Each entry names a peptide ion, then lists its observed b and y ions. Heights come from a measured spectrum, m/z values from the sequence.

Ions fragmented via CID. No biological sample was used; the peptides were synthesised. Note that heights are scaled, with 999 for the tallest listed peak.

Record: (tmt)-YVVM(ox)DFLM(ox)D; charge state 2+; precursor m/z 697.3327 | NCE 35
1) {281.080, 400} y2
2) {394.164, 257} y3
3) {492.302, 143} b2
4) {541.233, 86} y4
5) {591.370, 257} b3
6) {656.260, 171} y5
7) {738.406, 171} b4
8) {803.295, 143} y6
9) {853.433, 171} b5
10) {902.363, 86} y7
11) {1000.501, 656} b6
12) {1001.432, 285} y8
13) {1113.585, 999} b7

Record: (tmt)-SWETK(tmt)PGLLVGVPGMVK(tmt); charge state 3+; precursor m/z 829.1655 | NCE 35
1) {317.202, 10} b1
2) {376.276, 140} y1
3) {380.733, 40} y5^2
4) {430.267, 10} y6^2
5) {475.344, 50} y2
6) {503.282, 10} b2
7) {545.818, 120} b5^2
8) {606.385, 30} y3
9) {622.856, 40} b7^2
10) {632.324, 60} b3
11) {663.406, 50} y4
12) {679.398, 210} b8^2
13) {698.433, 30} y12^2
14) {733.372, 40} b4
15) {735.940, 300} b9^2
16) {760.459, 999} y5
17) {785.474, 559} b10^2
18) {813.985, 260} b11^2
19) {859.527, 40} y6
20) {863.519, 749} b12^2
21) {912.045, 20} b13^2
22) {916.549, 220} y7
23) {927.586, 60} y14^2
24) {940.556, 30} b14^2
25) {992.107, 30} y15^2
26) {1006.076, 40} b15^2
27) {1015.617, 100} y8
28) {1055.610, 30} b16^2
29) {1085.147, 40} y16^2
30) {1090.630, 60} b5
31) {1128.701, 80} y9
32) {1357.788, 10} b8
33) {1395.859, 50} y12
34) {1569.940, 10} b10
35) {1726.030, 30} b12

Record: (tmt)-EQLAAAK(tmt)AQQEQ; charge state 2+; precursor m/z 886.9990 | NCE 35
1) {359.213, 70} b1
2) {487.271, 140} b2
3) {585.866, 140} b7^2
4) {587.325, 30} y9^2
5) {600.355, 120} b3
6) {621.385, 100} b8^2
7) {643.867, 30} y10^2
8) {671.393, 220} b4
9) {685.414, 250} b9^2
10) {742.430, 150} b5
11) {749.443, 390} b10^2
12) {813.964, 999} b11^2
13) {960.531, 130} y6
14) {1031.568, 150} y7
15) {1102.605, 110} y8
16) {1170.725, 70} b7
17) {1173.642, 100} y9
18) {1241.762, 30} b8
19) {1286.727, 30} y10
20) {1369.820, 20} b9
21) {1414.785, 40} y11